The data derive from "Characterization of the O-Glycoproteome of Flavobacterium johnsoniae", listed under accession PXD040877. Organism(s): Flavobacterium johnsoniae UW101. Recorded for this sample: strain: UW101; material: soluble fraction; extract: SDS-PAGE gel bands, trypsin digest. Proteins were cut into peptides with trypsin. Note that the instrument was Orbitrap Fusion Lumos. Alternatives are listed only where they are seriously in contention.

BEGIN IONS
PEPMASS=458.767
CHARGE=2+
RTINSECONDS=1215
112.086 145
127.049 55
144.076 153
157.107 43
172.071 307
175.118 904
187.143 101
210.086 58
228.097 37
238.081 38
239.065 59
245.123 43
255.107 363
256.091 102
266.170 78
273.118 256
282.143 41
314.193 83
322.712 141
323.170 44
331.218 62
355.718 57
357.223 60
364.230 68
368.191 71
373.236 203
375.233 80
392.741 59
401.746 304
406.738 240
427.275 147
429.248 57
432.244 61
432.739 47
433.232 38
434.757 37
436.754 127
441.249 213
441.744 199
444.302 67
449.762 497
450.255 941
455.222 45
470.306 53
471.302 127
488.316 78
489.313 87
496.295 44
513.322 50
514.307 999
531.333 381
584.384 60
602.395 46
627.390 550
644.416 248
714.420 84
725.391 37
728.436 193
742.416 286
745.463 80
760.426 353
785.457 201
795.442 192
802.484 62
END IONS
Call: NGTISIRR
Assignment confidence: almost certain, 99%
PTMs: none
Theoretical neutral mass: 915.5250 Da
Intensity explained: 76%
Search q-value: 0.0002
Protein: Threonine--tRNA ligase (thrS, A5FP01)
Residues: 608-615
Organism: Flavobacterium johnsoniae
Order not fixed by the main ion series: none
Explained peaks: y1 at 175.118 | y2 at 331.218 | y3 at 444.302 | y4 at 531.333 | y4²⁺ at 266.170 | y5 at 644.416 | y5²⁺ at 322.712 | y6 at 745.463 | y6²⁺ at 373.236 | y7 at 802.484 | y7²⁺ at 401.746 | b2 at 172.071 | b3 at 273.118 | b7 at 742.416 | y1-H2O at 157.107 | y2-NH3 at 314.193 | y3-NH3 at 427.275 | y4-H2O at 513.322 | y4-NH3 at 514.307 | y5-NH3 at 627.390 | y6-NH3 at 728.436 | y6-H2O²⁺ at 364.230 | y7-NH3 at 785.457 | y7-H2O²⁺ at 392.741 | b3-H2O at 255.107 | b3-NH3 at 256.091 | b4-H2O at 368.191 | b5-H2O at 455.222 | b7-NH3 at 725.391 | a2 at 144.076 | a3 at 245.123 | a7 at 714.420 | precursor-H2O²⁺ at 449.762 | precursor-NH3²⁺ at 450.255 | internal SIR at 357.223 | internal ISIR at 470.306 | imm. R-NH3 at 112.086